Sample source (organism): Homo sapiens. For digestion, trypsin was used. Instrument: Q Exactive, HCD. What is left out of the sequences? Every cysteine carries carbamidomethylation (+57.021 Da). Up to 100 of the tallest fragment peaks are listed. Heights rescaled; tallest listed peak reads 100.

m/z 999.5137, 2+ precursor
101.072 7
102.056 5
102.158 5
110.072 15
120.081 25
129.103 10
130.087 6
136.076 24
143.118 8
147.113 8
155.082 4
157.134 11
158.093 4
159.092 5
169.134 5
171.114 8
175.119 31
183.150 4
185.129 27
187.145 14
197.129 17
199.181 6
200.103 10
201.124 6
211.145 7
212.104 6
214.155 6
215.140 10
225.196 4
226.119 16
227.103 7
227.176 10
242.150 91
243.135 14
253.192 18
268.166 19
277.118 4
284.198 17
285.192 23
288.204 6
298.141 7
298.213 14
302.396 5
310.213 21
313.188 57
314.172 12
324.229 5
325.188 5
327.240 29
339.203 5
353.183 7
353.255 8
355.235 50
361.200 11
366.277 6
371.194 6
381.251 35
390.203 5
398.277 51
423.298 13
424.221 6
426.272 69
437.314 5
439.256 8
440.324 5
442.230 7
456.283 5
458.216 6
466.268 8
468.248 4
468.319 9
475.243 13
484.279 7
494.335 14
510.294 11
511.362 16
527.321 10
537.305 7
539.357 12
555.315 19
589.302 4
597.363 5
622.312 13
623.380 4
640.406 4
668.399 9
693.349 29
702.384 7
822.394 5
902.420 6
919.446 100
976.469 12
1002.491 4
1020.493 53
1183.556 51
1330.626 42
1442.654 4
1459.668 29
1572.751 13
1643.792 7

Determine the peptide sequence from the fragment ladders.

The precursor's neutral mass is 1997.013 Da, given m/z 999.5137 and charge 2+.

Here is the y series, read from the C-terminus and starting from water plus a proton (19.018):
y1 175.119: +156.101 = R
y2 361.200: +186.081 = W
y3 475.243: +114.043 = N
y4 622.312: +147.069 = F
y5 693.349: +71.037 = A
y6 822.394: +129.045 = E
y7 919.446: +97.052 = P
y8 1020.493: +101.047 = T
y9 1183.556: +163.063 = Y
y10 1330.626: +147.070 = F
y11 1459.668: +129.042 = E
y12 1572.751: +113.083 = L/I
y13 1643.792: +71.041 = A
MH+ minus the last y ion: 354.23 = an unresolved gap

Beginning at a proton (1.007), read the b ions from the N-terminus:
b ion 242.150: +241.143 = a gap that may be L/I + Q (this step gives no order)
b ion 355.235: +113.085 = L/I
b ion 426.272: +71.037 = A
b ion 539.357: +113.085 = L/I
b ion 668.399: +129.042 = E

Putting the steps together: <gap 241.143>LALEFYTPEAFNWR. This is not a full sequence. I and L are not distinguished.

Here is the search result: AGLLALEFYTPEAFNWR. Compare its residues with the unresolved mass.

The gap of 241.143 is AGL, calculated 241.143.
Whole peptide: calculated 1997.005 Da, measured 1997.013.

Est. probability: 0.99
Assigned peaks:
101.07: a2+
102.06: imm. E
120.08: imm. F
136.08: imm. Y
143.12: internal GL-CO
157.13: internal LA-CO
158.09: y1-NH3+
159.09: imm. W
171.11: internal GL
175.12: y1+
185.13: internal LA
199.18: internal LL-CO
214.16: a3+
215.14: internal LE-CO
227.10: internal PE
227.18: internal LL
242.15: b3+
243.14: internal LE
277.12: internal EF
284.20: internal GLL
298.14: internal PEA
298.21: internal LLA
314.17: internal ALE
327.24: a4+
355.24: b4+
361.20: y2+
390.20: internal LEF
398.28: a5+
426.27: b5+
458.22: y3-NH3+
475.24: y3+
511.36: a6+
539.36: b6+
622.31: y4+
640.41: a7+
668.40: b7+
693.35: y5+
822.39: y6+
902.42: y7-NH3+
919.45: y7+
1002.49: y8-H2O+
1020.49: y8+
1183.56: y9+
1330.63: y10+
1442.65: y11-NH3+
1459.67: y11+
1572.75: y12+
1643.79: y13+